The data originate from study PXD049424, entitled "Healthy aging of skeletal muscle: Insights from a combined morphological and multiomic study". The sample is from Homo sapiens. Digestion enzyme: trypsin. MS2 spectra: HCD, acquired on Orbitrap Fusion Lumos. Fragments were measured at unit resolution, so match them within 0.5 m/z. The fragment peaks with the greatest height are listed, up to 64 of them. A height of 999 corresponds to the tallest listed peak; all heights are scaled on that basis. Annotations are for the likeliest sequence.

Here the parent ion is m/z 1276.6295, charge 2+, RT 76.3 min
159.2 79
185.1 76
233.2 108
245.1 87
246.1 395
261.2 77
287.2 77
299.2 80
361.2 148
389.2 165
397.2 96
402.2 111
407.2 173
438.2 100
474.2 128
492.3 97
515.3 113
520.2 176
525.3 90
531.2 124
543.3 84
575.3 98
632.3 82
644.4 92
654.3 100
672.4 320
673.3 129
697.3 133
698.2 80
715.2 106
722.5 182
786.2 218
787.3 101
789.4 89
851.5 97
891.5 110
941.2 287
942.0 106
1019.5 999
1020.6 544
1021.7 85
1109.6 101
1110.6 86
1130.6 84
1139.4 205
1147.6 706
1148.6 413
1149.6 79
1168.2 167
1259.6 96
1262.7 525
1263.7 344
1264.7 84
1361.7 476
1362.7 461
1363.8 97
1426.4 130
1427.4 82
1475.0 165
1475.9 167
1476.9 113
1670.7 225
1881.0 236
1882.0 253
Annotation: y_2 +AR at 246.1 | y_3 +D at 361.2 | y_4 +I at 474.2 | y_5 +T at 575.3 | y_6 +F at 722.5 | y_7 +E at 851.5 | y_9 +PA at 1019.5 | y_10 +K at 1147.6 | y_11 +D at 1262.7 | y_12 +V at 1361.7 | y_13 +I at 1475.0 | y_17 at 1881.0 | y_17²⁺ at 941.2 | y_21²⁺ at 1139.4 | b_6 at 543.3 | b_7 +E at 672.4 | b_6-H2O at 525.3 | b_7-H2O at 654.3 | a_5 at 402.2 | a_6 at 515.3 | a_7 at 644.4 | b_7 13C at 673.3 | y_9 13C at 1020.6 | y_10 13C at 1148.6 | y_11 13C at 1263.7 | y_12 13C at 1362.7 | y_13 13C at 1475.9 | y_17 13C at 1882.0
Putative peptide: AFGPGLEPTGC(triox)IVDKPAEFTIDAR (confidence 80%); or anything else (confidence 20%)